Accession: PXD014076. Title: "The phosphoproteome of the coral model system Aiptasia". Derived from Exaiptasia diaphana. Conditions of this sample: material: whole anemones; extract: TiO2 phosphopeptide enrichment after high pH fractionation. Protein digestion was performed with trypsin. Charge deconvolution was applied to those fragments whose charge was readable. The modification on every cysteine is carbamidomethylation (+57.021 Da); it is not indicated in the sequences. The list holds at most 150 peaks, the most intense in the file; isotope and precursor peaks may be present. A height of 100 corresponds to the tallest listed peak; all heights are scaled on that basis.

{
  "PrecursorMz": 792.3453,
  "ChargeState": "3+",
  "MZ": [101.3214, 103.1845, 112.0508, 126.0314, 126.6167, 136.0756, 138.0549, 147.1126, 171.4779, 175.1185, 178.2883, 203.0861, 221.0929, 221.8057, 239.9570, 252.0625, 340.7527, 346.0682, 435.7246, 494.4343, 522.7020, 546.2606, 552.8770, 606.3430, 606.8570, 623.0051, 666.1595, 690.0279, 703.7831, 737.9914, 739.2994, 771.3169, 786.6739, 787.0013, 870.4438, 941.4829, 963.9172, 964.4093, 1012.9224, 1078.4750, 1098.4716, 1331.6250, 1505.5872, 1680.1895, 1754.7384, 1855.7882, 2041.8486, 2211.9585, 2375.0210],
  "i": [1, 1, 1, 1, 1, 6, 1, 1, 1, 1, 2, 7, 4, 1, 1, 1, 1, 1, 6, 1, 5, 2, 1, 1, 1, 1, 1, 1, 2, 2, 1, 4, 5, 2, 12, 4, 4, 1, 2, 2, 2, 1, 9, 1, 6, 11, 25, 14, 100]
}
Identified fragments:
- 136.0756: immonium Y
- 175.1185: y1
- 221.0929: b2
- 435.7246: y7++
- 546.2606: y4
- 737.9914: y21+++
- 771.3169: y14++
- 786.6739: prec-NH3+++
- 787.0013: prec-NH3+++ M+1
- 870.4438: y7
- 941.4829: y8
- 963.9172: y18++
- 1012.9224: y19-NH3++
- 1331.6250: y12
- 1505.5872: b15
- 1754.7384: y16
- 1855.7882: y17
- 2041.8486: y19
- 2211.9585: y21
- 2375.0210: prec
Top hit: YGIDATNVGDEGGFAPNIQENR, carrying a calcium ion in place of two protons (+37.947 Da) at an undetermined site
Reliability: 0.90